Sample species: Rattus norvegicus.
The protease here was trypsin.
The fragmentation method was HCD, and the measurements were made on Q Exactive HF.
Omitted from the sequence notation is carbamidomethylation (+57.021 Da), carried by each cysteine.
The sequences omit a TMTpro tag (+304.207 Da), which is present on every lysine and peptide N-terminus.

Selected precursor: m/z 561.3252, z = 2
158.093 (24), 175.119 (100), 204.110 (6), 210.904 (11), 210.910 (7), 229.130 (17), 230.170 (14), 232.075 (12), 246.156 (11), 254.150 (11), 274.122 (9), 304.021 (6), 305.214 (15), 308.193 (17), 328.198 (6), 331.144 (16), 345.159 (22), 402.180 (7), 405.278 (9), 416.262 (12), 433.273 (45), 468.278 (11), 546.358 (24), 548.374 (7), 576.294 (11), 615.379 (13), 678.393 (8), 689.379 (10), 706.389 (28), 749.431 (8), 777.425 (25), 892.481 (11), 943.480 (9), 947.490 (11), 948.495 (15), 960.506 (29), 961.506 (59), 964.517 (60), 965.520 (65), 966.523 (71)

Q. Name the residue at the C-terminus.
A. Arginine, i.e. R.

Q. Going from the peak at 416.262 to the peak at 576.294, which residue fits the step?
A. The residue mass of cysteine (C) with carbamidomethylation is 160.031, which matches the gap of 160.032.

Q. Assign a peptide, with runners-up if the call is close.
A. QLCAVAR
Match confidence: 99%
Could also be: n/a

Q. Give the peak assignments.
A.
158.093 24 y1-NH3
175.119 100 y1
204.110 6 unknown
210.904 11 unknown
210.910 7 unknown
229.130 17 y2-NH3
230.170 14 unknown
232.075 12 unknown
246.156 11 y2
254.150 11 unknown
274.122 9 unknown
304.021 6 unknown
305.214 15 intact tag
308.193 17 unknown
328.198 6 y3-NH3
331.144 16 internal-CAV
345.159 22 internal-LCA
402.180 7 internal-CAVA
405.278 9 a1
416.262 12 y4
433.273 45 b1
468.278 11 unknown
546.358 24 b2
548.374 7 unknown
576.294 11 y5
615.379 13 unknown
678.393 8 a3
689.379 10 y6
706.389 28 b3
749.431 8 a4
777.425 25 b4
892.481 11 unknown
943.480 9 unknown
947.490 11 unknown
948.495 15 unknown
960.506 29 unknown
961.506 59 unknown
964.517 60 unknown
965.520 65 unknown
966.523 71 unknown

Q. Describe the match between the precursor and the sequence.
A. The calculated m/z equals 561.3247; accordingly, the error equals +1.0 ppm.

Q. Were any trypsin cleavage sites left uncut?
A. Zero.

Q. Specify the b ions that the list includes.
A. b1, b2, b3 and b4.

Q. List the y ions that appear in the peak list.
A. y1, y2, y4, y5 and y6.